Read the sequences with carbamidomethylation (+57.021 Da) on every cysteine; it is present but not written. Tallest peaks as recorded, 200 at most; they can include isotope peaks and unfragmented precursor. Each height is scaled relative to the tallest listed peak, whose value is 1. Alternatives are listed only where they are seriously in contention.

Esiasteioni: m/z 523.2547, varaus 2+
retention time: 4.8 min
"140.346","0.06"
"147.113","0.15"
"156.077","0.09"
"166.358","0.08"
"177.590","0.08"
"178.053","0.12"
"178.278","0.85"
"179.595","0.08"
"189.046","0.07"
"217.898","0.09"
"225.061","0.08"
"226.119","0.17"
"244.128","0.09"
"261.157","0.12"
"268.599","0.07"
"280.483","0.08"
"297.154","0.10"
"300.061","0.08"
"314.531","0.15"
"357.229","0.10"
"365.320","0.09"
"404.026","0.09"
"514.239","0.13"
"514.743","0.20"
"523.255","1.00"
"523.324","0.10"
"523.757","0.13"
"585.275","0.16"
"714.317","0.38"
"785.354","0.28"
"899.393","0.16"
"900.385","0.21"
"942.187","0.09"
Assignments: 147.11 y1 +K; 261.16 y2 +N; 514.24 b4; 585.28 b5 +A; 714.32 b6 +E; 785.35 b7 +A; 899.39 b8 +N; 244.13 y2-NH3; 514.74 precursor-NH3^2; 523.26 precursor^2; 523.76 precursor^2 iso1
Best hit: (+43.01)-DRQAAEANK, likely, 75%; something unlisted, unlikely, 25%

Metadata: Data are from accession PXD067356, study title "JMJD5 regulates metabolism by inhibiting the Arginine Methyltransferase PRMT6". Organisms in this study: Homo sapiens and Mus musculus. Sample conditions: genotype: JMJD5 wild type. Proteins were cut into peptides with trypsin. Fragmentation: HCD; instrument: Orbitrap Fusion Lumos.